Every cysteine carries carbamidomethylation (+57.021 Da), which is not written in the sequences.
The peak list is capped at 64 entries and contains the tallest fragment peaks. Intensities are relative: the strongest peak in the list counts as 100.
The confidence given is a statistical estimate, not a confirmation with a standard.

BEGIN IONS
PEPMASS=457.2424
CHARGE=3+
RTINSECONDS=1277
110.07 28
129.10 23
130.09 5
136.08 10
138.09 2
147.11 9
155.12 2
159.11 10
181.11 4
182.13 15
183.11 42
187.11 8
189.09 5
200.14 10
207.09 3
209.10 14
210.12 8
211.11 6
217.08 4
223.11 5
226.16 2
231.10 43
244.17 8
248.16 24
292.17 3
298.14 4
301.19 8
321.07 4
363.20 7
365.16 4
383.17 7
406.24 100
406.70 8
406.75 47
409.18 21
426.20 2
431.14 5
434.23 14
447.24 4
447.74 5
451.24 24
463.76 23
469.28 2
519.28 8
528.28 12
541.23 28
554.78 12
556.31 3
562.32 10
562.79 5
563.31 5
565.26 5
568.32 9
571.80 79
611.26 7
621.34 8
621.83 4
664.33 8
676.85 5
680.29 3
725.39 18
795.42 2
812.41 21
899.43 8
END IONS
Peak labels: 147.11 = y1, 244.17 = y2, 301.19 = y3, 469.28 = y5, 556.31 = y6, 406.24 = y8++, 463.76 = y9++, 528.28 = y10++, 571.80 = y11++, 129.10 = y1-H2O, 130.09 = y1-NH3, 226.16 = y2-H2O, 519.28 = y10-H2O++, 562.79 = y11-H2O++, 210.12 = b2-H2O, 211.11 = b2-NH3, 298.14 = b3-NH3, 426.20 = b4-H2O, 541.23 = b5-H2O, 554.78 = b11-H2O++, 200.14 = a2, 451.24 = precursor-H2O+++, 159.11 = int(VS-CO), 187.11 = int(VS), 189.09 = int(SE-CO), 217.08 = int(SE)
Putative peptide: QVSEDVRSPAGPK
Certainty: 99%
Modified residues: none | Chemical formula: C57H96N18O21 | Calculated mass: 1368.6997 Da | Error: +4.1 ppm | Backbone bonds with an ion: 9 of 12 | Protein's organism: Homo sapiens | Observed mass: 1368.705 Da

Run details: This sample is of Homo sapiens origin. The digest was prepared with trypsin. These are HCD spectra.